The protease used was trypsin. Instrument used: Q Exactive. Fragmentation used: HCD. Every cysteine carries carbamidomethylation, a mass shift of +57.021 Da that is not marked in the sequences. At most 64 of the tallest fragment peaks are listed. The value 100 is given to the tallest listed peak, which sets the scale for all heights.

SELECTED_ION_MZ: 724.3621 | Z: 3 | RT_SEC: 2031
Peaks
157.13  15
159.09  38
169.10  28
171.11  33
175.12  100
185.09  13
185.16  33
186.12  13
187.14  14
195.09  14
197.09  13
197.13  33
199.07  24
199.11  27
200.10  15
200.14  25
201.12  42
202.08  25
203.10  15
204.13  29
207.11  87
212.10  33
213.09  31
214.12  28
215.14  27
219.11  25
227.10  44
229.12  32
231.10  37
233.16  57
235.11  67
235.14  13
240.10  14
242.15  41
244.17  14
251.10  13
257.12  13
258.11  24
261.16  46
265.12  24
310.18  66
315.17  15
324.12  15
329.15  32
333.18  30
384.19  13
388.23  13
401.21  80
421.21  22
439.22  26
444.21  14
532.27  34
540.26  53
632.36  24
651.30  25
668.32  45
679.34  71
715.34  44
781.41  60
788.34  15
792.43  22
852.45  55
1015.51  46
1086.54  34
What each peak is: 204.13 = y2 | 333.18 = y3 | 532.27 = y5 | 679.34 = y6 | 792.43 = y7 | 214.12 = b2 | 329.15 = b3 | 315.17 = y3-H2O | 444.21 = y4-NH3 | 197.09 = b2-NH3 | 715.34 = b6-NH3 | 186.12 = a2
Likeliest peptide: VNDFKQDYLQQIFAQEGK - fairly confident, 90%
Molecular formula: C98H147N25O31 | Calculated mass: 2170.0695 Da | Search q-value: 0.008 | Precursor neutral mass: 2170.064 Da